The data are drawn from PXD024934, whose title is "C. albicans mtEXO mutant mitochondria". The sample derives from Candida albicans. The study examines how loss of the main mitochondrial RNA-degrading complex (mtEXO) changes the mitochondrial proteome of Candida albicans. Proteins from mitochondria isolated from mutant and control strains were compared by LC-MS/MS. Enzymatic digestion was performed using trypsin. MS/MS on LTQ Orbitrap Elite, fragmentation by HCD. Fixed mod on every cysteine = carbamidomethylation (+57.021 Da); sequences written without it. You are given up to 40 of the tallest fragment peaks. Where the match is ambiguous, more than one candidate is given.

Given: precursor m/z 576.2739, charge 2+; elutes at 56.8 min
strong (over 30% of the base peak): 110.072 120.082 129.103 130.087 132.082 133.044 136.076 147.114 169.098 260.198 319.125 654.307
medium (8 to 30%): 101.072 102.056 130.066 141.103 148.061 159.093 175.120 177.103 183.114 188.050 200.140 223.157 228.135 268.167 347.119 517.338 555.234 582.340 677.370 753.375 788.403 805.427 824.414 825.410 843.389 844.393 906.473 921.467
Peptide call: CWQCGTVLK [99%]
PTMs: only the fixed ones; Elemental formula: C49H78N14O14S2; Bond coverage: 5 of 8; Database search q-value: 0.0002; Protein match: Cytochrome c oxidase subunit 4, mitochondrial (COX4, Q5ALV5); Position in protein: 137-145; Taxon: Candida albicans; Precursor neutral mass: 1150.533 Da; Order taken from the database: C1-W2, G5-V7
Ions assigned: 129.103 is y1-H2O | 319.125 is a2 | 147.114 is y1 | 133.044 is a1 | 130.087 is y1-NH3 | 260.198 is y2 | 788.403 is y7-NH3 | 677.370 is y6 | 805.427 is y7 | 159.093 is imm(W) | 347.119 is b2 | 101.072 is imm(Q) | 517.338 is y5
Probably co-isolated: LNPAVVYCGR (2+), giving 175.120 is y1 | 228.135 is b2 | 555.234 is y4 | 654.307 is y5 | 753.375 is y6 | 824.414 is y7 | 921.467 is y8